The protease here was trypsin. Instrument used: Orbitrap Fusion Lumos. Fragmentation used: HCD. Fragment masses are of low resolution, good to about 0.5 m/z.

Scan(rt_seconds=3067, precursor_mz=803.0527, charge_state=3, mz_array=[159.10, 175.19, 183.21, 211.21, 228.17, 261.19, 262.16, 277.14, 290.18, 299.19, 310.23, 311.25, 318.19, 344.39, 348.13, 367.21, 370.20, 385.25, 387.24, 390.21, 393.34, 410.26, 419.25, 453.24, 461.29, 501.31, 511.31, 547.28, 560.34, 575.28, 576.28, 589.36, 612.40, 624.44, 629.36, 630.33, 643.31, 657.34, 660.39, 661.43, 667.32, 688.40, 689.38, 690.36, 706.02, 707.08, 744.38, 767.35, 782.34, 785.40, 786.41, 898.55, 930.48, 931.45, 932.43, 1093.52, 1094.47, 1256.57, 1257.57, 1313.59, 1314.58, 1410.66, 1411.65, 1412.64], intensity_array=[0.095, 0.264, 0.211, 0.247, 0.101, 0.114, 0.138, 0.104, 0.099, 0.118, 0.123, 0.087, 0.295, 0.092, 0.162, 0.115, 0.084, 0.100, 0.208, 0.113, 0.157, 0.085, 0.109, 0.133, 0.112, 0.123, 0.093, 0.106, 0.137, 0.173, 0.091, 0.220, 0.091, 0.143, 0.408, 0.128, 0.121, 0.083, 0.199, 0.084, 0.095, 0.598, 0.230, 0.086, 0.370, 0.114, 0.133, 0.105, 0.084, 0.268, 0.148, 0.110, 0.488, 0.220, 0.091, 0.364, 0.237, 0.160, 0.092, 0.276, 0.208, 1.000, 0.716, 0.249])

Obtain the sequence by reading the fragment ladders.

Charge 3+ and m/z 803.0527 put the neutral mass of the precursor at 2406.136 Da.

Starting from water plus a proton (19.018), the y series reads from the C-terminus:
y1 175.19: +156.17 = R
y2 290.18: +114.99 = D
y3 387.24: +97.06 = P
y4 501.31: +114.07 = N
y5 629.36: +128.05 = K/Q
y6 744.38: +115.02 = D
y 930.48: +186.10 = a gap that could be W, or A + D, or E + G, or S + V
y 1093.52: +163.04 = Y
y 1256.57: +163.05 = Y
y 1313.59: +57.02 = G
y 1410.66: +97.07 = P
Mass difference, last y ion to MH+: 996.48 = an unassigned stretch

Reading from the N-terminal end, the b series starts at a proton (1.007):
b2 261.19: +260.18 = a gap that could be E + M, or F + L/I, or L/I + M(+15.99), or P + Y
b3 390.21: +129.02 = E
b4 461.29: +71.08 = A
b 589.36: +128.07 = a gap that could be K/Q, or A + G
b 688.40: +99.04 = V
b 785.40: +97.00 = P
b 898.55: +113.15 = L/I

Given the precursor mass, the b ion at 898.55 and the y ion at 1410.66 break bonds that are 98.94 apart: V

Result: [260.18]EA[128.07]VPLVPGYY[186.10]D(K/Q)NPDR, incomplete where a mass is shown. L = Leu or Ile.

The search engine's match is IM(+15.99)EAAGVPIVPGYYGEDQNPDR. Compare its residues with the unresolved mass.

IM(+15.99) accounts for the 260.18 gap (calc. 260.119).
AG accounts for the 128.07 gap (calc. 128.059).
GE accounts for the 186.10 gap (calc. 186.064).
Its calculated mass is 2406.116 Da, and the precursor gives 2406.136.

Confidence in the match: very high, 99%
Fragment assignments: y12 1410.66 | y12 isotope 1411.65 | b7 688.40 | y8 930.48 | y5 629.36 | y12++ 706.02 | y9 1093.52 | y11 1313.59 | b8 785.40 | y1 175.19 | y9 isotope 1094.47 | b7 isotope 689.38 | y8 isotope 931.45 | b6 589.36 | y11 isotope 1314.58 | y3 387.24 | a7 660.39 | y10 1256.57 | b8 isotope 786.41 | y6 744.38 | y5 isotope 630.33 | y4 501.31 | b2 261.19 | b3 390.21 | b4 461.29 | b9 898.55 | y9++ 547.28 | y2 290.18 | y10 isotope 1257.57 | y3-NH3 370.20 | y11++ 657.34